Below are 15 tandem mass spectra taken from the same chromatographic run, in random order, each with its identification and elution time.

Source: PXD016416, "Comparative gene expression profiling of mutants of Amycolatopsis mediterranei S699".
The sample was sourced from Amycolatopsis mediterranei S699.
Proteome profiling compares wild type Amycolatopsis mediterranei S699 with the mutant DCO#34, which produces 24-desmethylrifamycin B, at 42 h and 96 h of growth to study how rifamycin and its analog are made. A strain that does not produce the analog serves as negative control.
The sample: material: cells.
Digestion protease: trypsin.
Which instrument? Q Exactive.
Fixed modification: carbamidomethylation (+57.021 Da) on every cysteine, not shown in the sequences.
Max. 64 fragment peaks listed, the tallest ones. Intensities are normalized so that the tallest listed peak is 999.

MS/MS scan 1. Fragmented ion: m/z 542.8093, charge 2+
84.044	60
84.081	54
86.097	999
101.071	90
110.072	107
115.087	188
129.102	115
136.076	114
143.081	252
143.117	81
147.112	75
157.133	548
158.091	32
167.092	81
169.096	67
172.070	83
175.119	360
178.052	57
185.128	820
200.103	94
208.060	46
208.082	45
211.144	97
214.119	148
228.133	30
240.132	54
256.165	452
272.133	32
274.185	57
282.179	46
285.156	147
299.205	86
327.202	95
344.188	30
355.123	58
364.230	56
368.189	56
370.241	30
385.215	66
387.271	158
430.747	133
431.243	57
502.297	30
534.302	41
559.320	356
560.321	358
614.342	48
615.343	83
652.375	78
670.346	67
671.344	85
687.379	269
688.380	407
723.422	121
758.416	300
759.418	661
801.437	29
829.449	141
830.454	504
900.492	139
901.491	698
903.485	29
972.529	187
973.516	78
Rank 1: LAAAAQGDIVR (99%)
Fragment ions: 175.119 = y1, 274.185 = y2, 387.271 = y3, 502.297 = y4, 559.320 = y5, 687.379 = y6, 344.188 = y6 2+, 758.416 = y7, 829.449 = y8, 900.492 = y9, 185.128 = b2, 256.165 = b3, 327.202 = b4, 158.091 = y1-NH3, 370.241 = y3-NH3, 670.346 = y6-NH3, 157.133 = a2, 299.205 = a4, 534.302 = precursor-NH3 2+, 115.087 = int(AA-CO), 143.081 = int(AA), 200.103 = int(AQ), 214.119 = int(AAA), 285.156 = int(AAAA), 84.044 = immonium Q-NH3, 86.097 = immonium L/I, 101.071 = immonium Q
RT: 30.7 min

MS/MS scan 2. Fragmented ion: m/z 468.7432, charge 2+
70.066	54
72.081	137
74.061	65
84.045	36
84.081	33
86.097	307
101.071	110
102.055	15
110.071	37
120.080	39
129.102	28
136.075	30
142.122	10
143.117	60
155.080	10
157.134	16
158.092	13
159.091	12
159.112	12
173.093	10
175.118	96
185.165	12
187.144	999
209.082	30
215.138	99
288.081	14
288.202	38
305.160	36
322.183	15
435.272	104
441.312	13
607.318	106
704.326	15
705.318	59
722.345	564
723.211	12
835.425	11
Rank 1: TLDGDLFR (99%)
Fragment ions: 175.118 = y1, 322.183 = y2, 435.272 = y3, 607.318 = y5, 722.345 = y6, 835.425 = y7, 215.138 = b2, 158.092 = y1-NH3, 305.160 = y2-NH3, 704.326 = y6-H2O, 705.318 = y6-NH3, 74.061 = a1, 187.144 = a2, 288.081 = int(DGD), 86.097 = immonium L/I, 120.080 = immonium F
RT: 47.3 min

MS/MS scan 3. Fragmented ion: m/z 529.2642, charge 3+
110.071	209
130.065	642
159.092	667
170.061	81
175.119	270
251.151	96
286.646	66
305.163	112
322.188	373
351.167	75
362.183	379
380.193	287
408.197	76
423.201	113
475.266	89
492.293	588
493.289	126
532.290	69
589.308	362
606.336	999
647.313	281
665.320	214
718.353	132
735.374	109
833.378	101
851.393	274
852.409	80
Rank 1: EIHLGDWENGLFR (99%)
Fragment ions: 175.119 = y1, 322.188 = y2, 492.293 = y4, 606.336 = y5, 735.374 = y6, 380.193 = b3, 665.320 = b6, 305.163 = y2-NH3, 589.308 = y5-NH3, 718.353 = y6-NH3, 362.183 = b3-H2O, 475.266 = b4-H2O, 532.290 = b5-H2O, 647.313 = b6-H2O, 251.151 = int(IH), 423.201 = int(HLGD), 110.071 = immonium H, 159.092 = immonium W
RT: 50.7 min

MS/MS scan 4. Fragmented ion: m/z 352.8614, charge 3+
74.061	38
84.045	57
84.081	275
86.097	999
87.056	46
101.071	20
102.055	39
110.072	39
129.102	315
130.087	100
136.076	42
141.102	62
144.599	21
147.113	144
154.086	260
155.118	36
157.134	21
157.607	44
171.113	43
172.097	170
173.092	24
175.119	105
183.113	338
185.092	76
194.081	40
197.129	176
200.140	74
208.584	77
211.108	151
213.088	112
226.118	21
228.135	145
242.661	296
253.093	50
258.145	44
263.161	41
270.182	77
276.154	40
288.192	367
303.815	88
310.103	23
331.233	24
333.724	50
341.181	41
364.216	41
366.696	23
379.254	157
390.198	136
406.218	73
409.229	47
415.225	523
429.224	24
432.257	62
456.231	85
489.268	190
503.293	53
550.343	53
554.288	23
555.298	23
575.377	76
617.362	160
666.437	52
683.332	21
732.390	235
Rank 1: LNPDKVNEK (99%)
Fragment ions: 147.113 = y1, 74.061 = y1 2+, 276.154 = y2, 390.198 = y3, 489.268 = y4, 617.362 = y5, 732.390 = y6, 366.696 = y6 2+, 415.225 = y7 2+, 228.135 = b2, 129.102 = y1-H2O, 130.087 = y1-NH3, 258.145 = y2-H2O, 406.218 = y7-H2O 2+, 211.108 = b2-NH3, 200.140 = a2, 185.092 = int(PD-CO), 213.088 = int(PD), 341.181 = int(PDK), 683.332 = int(PDKVNE), 84.045 = immonium E-H2O, 84.081 = immonium K-NH3, 86.097 = immonium L/I, 87.056 = immonium N, 102.055 = immonium E
RT: 21.6 min

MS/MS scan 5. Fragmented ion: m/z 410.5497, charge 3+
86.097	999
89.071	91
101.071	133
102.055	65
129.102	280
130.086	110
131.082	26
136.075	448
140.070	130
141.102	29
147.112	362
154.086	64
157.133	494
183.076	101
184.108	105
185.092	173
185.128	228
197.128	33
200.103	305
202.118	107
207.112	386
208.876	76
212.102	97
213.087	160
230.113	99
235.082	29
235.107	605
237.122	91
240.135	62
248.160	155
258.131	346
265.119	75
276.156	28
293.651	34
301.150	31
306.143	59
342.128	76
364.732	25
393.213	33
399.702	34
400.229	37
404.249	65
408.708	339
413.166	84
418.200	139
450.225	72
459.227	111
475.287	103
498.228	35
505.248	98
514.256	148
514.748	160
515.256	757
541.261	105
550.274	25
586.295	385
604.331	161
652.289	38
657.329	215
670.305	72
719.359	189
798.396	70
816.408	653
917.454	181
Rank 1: LAQTPDEAKEK (99%)
Fragment ions: 147.112 = y1, 276.156 = y2, 404.249 = y3, 475.287 = y4, 604.331 = y5, 719.359 = y6, 816.408 = y7, 408.708 = y7 2+, 917.454 = y8, 459.227 = y8 2+, 185.128 = b2, 129.102 = y1-H2O, 130.086 = y1-NH3, 798.396 = y7-H2O, 399.702 = y7-H2O 2+, 450.225 = y8-H2O 2+, 514.256 = y9-H2O 2+, 514.748 = y9-NH3 2+, 157.133 = a2, 185.092 = int(PD-CO), 200.103 = int(AQ), 202.118 = int(QT-CO), 212.102 = int(QT-H2O), 213.087 = int(PD), 230.113 = int(QT), 301.150 = int(AQT), 342.128 = int(PDE), 413.166 = int(PDEA), 541.261 = int(PDEAK), 670.305 = int(PDEAKE), 86.097 = immonium L/I, 101.071 = immonium Q, 102.055 = immonium E
RT: 27.0 min

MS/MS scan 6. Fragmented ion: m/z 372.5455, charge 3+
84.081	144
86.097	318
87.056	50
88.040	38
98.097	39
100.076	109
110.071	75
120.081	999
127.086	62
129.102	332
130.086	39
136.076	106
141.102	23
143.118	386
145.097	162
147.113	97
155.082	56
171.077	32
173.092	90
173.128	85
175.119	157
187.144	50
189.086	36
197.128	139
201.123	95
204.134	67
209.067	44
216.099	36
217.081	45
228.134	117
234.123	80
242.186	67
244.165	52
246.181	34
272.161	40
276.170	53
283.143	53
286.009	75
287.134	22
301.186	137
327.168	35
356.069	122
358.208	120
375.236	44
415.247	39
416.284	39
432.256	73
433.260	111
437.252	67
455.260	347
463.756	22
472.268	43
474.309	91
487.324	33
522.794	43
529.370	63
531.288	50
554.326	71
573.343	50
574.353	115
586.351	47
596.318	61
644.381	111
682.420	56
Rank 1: ATNFKVPGPGK (99%)
Fragment ions: 147.113 = y1, 204.134 = y2, 301.186 = y3, 358.208 = y4, 455.260 = y5, 228.134 = y5 2+, 554.326 = y6, 682.420 = y7, 415.247 = y8 2+, 472.268 = y9 2+, 522.794 = y10 2+, 173.092 = b2, 287.134 = b3, 129.102 = y1-H2O, 130.086 = y1-NH3, 463.756 = y9-NH3 2+, 155.082 = b2-H2O, 145.097 = a2, 375.236 = int(FKV), 84.081 = immonium K-NH3, 87.056 = immonium N, 120.081 = immonium F
RT: 28.9 min

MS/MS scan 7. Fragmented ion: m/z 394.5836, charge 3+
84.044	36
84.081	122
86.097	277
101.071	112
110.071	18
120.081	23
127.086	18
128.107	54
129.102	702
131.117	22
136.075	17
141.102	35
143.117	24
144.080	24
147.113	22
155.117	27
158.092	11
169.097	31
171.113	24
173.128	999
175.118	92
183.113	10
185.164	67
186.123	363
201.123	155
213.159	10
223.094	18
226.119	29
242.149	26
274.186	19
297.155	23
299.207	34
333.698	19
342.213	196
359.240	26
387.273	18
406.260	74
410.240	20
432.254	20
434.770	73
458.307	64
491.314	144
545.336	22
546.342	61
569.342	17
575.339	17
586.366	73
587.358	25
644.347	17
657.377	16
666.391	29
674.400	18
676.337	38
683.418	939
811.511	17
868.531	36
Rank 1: TVLGKPQALVR (99%)
Fragment ions: 175.118 = y1, 274.186 = y2, 387.273 = y3, 458.307 = y4, 586.366 = y5, 683.418 = y6, 342.213 = y6 2+, 811.511 = y7, 406.260 = y7 2+, 868.531 = y8, 434.770 = y8 2+, 491.314 = y9 2+, 201.123 = b2, 158.092 = y1-NH3, 569.342 = y5-NH3, 666.391 = y6-NH3, 333.698 = y6-NH3 2+, 183.113 = b2-H2O, 173.128 = a2, 143.117 = int(LG-CO), 171.113 = int(LG), 185.164 = int(VL-CO), 186.123 = int(GK), 213.159 = int(VL), 226.119 = int(PQ), 297.155 = int(PQA), 299.207 = int(LGK), 410.240 = int(PQAL), 84.044 = immonium Q-NH3, 84.081 = immonium K-NH3, 86.097 = immonium L/I, 101.071 = immonium Q
RT: 42.1 min

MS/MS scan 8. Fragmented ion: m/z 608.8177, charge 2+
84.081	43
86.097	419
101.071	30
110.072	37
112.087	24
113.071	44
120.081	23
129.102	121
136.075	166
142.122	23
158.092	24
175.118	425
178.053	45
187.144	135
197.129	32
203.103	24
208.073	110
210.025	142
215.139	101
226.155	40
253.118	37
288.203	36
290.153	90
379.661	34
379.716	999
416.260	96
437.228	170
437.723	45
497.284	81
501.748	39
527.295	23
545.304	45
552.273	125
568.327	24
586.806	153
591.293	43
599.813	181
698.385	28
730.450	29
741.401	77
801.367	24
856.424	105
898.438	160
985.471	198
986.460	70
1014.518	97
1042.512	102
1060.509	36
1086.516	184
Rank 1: ITEDGREQLR (99%)
Fragment ions: 175.118 = y1, 288.203 = y2, 416.260 = y3, 545.304 = y4, 379.716 = y6 2+, 437.228 = y7 2+, 501.748 = y8 2+, 552.273 = y9 2+, 215.139 = b2, 801.367 = b7, 1042.512 = b9, 158.092 = y1-NH3, 527.295 = y4-H2O, 741.401 = y6-NH3, 856.424 = y7-NH3, 985.471 = y8-NH3, 1086.516 = y9-NH3, 197.129 = b2-H2O, 187.144 = a2, 1014.518 = a9, 599.813 = precursor-H2O 2+, 86.097 = immonium L/I, 101.071 = immonium Q, 112.087 = immonium R-NH3
RT: 30.4 min

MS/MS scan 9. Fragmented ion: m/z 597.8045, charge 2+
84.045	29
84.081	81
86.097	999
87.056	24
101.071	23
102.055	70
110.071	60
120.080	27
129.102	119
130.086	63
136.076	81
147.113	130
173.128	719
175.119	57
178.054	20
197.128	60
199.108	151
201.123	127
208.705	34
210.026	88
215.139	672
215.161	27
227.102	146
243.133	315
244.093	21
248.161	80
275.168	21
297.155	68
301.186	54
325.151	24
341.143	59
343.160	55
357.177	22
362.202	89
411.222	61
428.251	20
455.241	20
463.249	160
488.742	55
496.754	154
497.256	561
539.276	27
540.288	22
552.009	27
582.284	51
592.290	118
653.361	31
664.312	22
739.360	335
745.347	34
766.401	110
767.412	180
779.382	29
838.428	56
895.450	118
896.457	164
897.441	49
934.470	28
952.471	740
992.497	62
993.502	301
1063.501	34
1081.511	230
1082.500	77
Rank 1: IEGGVFETSGAK (99%)
Fragment ions: 147.113 = y1, 275.168 = y3, 362.202 = y4, 463.249 = y5, 592.290 = y6, 739.360 = y7, 838.428 = y8, 895.450 = y9, 952.471 = y10, 1081.511 = y11, 243.133 = b2, 357.177 = b4, 129.102 = y1-H2O, 130.086 = y1-NH3, 201.123 = y2-NH3, 1063.501 = y11-H2O, 215.139 = a2, 244.093 = int(EGG), 343.160 = int(EGGV), 84.045 = immonium E-H2O, 84.081 = immonium K-NH3, 86.097 = immonium L/I, 102.055 = immonium E, 120.080 = immonium F
RT: 39.4 min

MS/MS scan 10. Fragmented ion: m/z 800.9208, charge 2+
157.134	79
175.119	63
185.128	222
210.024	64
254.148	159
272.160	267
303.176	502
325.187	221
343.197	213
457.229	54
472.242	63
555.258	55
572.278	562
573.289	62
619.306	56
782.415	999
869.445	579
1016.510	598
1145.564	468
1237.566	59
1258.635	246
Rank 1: ALSALEFSPLPGDQR (99%)
Fragment ions: 175.119 = y1, 303.176 = y2, 572.278 = y5, 782.415 = y7, 869.445 = y8, 1016.510 = y9, 1145.564 = y10, 1258.635 = y11, 185.128 = b2, 272.160 = b3, 343.197 = b4, 555.258 = y5-NH3, 254.148 = b3-H2O, 325.187 = b4-H2O, 157.134 = a2
RT: 55.2 min

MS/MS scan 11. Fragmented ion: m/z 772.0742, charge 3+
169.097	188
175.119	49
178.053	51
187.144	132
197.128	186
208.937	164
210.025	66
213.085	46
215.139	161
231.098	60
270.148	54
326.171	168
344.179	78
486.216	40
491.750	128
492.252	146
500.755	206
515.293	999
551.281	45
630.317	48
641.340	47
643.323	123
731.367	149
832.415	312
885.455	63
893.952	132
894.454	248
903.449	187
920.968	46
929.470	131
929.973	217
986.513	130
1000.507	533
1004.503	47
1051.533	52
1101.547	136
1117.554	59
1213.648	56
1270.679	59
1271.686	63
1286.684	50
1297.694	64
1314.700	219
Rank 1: LTELAGDRFPLTPATTDPATAR (99%)
Fragment ions: 175.119 = y1, 515.293 = y5, 630.317 = y6, 731.367 = y7, 832.415 = y8, 903.449 = y9, 1000.507 = y10, 500.755 = y10 2+, 1101.547 = y11, 551.281 = y11 2+, 893.952 = y17 2+, 929.470 = y18 2+, 215.139 = b2, 344.179 = b3, 1213.648 = b11, 1314.700 = b12, 491.750 = y10-H2O 2+, 920.968 = y18-NH3 2+, 197.128 = b2-H2O, 326.171 = b3-H2O, 187.144 = a2, 169.097 = int(PA), 213.085 = int(DP), 231.098 = int(TE), 486.216 = int(PATTD), 492.252 = y10-H2O 2+ iso1, 894.454 = y17 2+ iso1, 929.973 = y18 2+ iso1
RT: 43.8 min

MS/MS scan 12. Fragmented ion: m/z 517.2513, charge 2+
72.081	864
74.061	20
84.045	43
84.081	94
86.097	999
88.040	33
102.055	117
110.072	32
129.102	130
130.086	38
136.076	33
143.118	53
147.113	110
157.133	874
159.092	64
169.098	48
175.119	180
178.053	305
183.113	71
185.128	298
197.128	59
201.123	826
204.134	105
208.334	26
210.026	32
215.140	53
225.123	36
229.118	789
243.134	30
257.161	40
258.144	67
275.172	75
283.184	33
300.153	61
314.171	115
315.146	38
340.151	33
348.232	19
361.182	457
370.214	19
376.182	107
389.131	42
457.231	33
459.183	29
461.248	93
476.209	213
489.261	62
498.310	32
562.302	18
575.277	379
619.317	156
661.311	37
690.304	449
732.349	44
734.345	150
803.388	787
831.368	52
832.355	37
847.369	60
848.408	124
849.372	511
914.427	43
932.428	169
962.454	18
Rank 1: ALDDGTWQK (99%)
Fragment ions: 147.113 = y1, 275.172 = y2, 461.248 = y3, 562.302 = y4, 619.317 = y5, 734.345 = y6, 849.372 = y7, 962.454 = y8, 185.128 = b2, 300.153 = b3, 129.102 = y1-H2O, 130.086 = y1-NH3, 257.161 = y2-H2O, 258.144 = y2-NH3, 831.368 = y7-H2O, 832.355 = y7-NH3, 157.133 = a2, 389.131 = int(DDGT), 74.061 = immonium T, 84.045 = immonium Q-NH3, 84.081 = immonium K-NH3, 86.097 = immonium L/I, 88.040 = immonium D, 159.092 = immonium W
Likely also present: VELDVDGER, 2+, precursor 516.25. Ions: 175.119 = y1, 229.118 = b2, 361.182 = y3, 457.231 = b4, 476.209 = y4, 575.277 = y5, 690.304 = y6, 803.388 = y7, 932.428 = y8
RT: 37.1 min

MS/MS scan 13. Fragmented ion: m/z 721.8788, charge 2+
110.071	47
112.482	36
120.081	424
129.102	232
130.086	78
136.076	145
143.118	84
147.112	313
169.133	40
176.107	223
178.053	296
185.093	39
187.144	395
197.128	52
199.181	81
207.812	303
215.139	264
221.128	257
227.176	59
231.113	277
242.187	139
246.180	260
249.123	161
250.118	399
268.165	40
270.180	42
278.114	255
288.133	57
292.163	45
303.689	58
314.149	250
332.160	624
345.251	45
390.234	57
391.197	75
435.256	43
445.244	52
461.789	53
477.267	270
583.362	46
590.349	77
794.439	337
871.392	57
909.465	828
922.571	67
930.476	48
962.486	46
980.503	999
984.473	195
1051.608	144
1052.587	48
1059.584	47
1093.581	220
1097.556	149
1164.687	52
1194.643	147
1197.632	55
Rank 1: FTTLADGFISSGVK (99%)
Fragment ions: 147.112 = y1, 246.180 = y2, 390.234 = y4, 477.267 = y5, 590.349 = y6, 794.439 = y8, 909.465 = y9, 980.503 = y10, 1093.581 = y11, 1194.643 = y12, 249.123 = b2, 129.102 = y1-H2O, 130.086 = y1-NH3, 962.486 = y10-H2O, 231.113 = b2-H2O, 332.160 = b3-H2O, 445.244 = b4-H2O, 221.128 = a2, 187.144 = int(TL-CO), 197.128 = int(TL-H2O), 215.139 = int(TL), 120.081 = immonium F
Likely also present: NYIEHVDLLVVK, 2+, precursor 721.41. Ions: 278.114 = b2, 345.251 = y3, 391.197 = b3, 871.392 = b7, 922.571 = y8, 984.473 = b8, 1051.608 = y9, 1097.556 = b9
RT: 44.6 min

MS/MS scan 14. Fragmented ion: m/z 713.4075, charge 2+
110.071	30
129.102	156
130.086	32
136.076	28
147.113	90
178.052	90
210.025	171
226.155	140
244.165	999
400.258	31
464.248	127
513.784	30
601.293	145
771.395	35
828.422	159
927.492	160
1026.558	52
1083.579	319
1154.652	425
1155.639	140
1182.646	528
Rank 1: RLTDDGIGVVGVPK (99%)
Fragment ions: 147.113 = y1, 244.165 = y2, 400.258 = y4, 601.293 = b5, 771.395 = b7, 828.422 = b8, 927.492 = b9, 464.248 = b9 2+, 1026.558 = b10, 513.784 = b10 2+, 1083.579 = b11, 1182.646 = b12, 129.102 = y1-H2O, 130.086 = y1-NH3, 226.155 = y2-H2O, 1154.652 = a12
RT: 38.3 min

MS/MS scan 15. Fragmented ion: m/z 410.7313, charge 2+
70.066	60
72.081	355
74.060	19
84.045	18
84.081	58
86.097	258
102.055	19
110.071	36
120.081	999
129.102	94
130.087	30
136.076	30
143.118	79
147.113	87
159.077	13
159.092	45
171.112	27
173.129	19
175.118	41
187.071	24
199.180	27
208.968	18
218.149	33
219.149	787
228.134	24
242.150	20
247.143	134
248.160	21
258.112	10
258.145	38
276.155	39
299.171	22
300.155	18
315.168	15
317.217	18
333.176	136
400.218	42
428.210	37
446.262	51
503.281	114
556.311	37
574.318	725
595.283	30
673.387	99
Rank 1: FVAGLGEK (99%)
Fragment ions: 147.113 = y1, 276.155 = y2, 333.176 = y3, 446.262 = y4, 503.281 = y5, 574.318 = y6, 673.387 = y7, 247.143 = b2, 129.102 = y1-H2O, 130.087 = y1-NH3, 258.145 = y2-H2O, 315.168 = y3-H2O, 556.311 = y6-H2O, 219.149 = a2, 143.118 = int(VA-CO), 159.077 = int(GE-CO), 171.112 = int(VA), 187.071 = int(GE), 228.134 = int(VAG), 242.150 = int(AGL), 299.171 = int(AGLG), 300.155 = int(LGE), 72.081 = immonium V, 84.045 = immonium E-H2O, 84.081 = immonium K-NH3, 86.097 = immonium L/I, 102.055 = immonium E, 120.081 = immonium F
RT: 38.5 min